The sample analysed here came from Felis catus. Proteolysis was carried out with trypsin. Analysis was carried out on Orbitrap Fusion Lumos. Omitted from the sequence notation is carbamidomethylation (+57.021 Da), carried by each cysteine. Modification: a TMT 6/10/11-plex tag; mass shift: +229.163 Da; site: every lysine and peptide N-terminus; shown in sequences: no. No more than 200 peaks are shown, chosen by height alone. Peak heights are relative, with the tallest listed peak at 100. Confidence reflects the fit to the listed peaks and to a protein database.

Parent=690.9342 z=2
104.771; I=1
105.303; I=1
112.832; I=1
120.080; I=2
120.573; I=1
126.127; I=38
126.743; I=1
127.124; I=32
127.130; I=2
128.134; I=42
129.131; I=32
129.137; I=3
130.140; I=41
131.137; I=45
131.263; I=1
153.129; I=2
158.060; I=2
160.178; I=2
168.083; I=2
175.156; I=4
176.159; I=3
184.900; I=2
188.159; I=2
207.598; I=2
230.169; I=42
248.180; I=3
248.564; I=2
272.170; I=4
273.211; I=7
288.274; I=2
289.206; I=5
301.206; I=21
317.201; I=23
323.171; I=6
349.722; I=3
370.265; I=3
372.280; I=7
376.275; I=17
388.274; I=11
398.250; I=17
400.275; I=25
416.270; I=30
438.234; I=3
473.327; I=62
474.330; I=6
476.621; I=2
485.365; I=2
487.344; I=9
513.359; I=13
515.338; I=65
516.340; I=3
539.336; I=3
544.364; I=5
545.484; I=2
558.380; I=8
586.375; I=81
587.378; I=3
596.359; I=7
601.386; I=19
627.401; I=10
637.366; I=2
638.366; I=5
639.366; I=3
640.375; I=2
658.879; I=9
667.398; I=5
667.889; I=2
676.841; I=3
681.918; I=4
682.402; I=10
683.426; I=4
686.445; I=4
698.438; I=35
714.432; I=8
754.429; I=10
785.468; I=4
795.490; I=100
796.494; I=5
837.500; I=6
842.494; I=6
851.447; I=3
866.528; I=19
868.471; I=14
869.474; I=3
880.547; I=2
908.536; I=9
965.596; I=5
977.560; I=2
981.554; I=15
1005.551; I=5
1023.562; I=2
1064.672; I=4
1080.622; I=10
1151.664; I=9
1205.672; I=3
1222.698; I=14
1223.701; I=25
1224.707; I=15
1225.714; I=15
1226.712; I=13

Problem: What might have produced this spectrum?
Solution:
  SVVAPPGAPK, firm

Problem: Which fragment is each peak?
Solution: 795.490 -> y6, 586.375 -> b4, 515.338 -> b3, 473.327 -> y2, 131.137 -> tag reporter, 128.134 -> tag reporter, 230.169 -> intact tag, 130.140 -> tag reporter, 126.127 -> tag reporter, 698.438 -> y5, 127.124 -> tag reporter, 129.131 -> tag reporter, 416.270 -> b2, 317.201 -> b1, 866.528 -> y7, 601.386 -> y4, 376.275 -> y1, 398.250 -> y6(2+), 388.274 -> a2, 908.536 -> b8, 487.344 -> a3, 558.380 -> a4, 323.171 -> internal APPG, 474.330 -> y2 isotope, 837.500 -> b7, 965.596 -> y8, 544.364 -> y3, 796.494 -> y6 isotope, 289.206 -> a1, 1064.672 -> y9, 683.426 -> b5, 587.378 -> b4 isotope, 516.340 -> b3 isotope, 129.137 -> tag reporter, 349.722 -> y5(2+), 880.547 -> a8, 127.130 -> tag reporter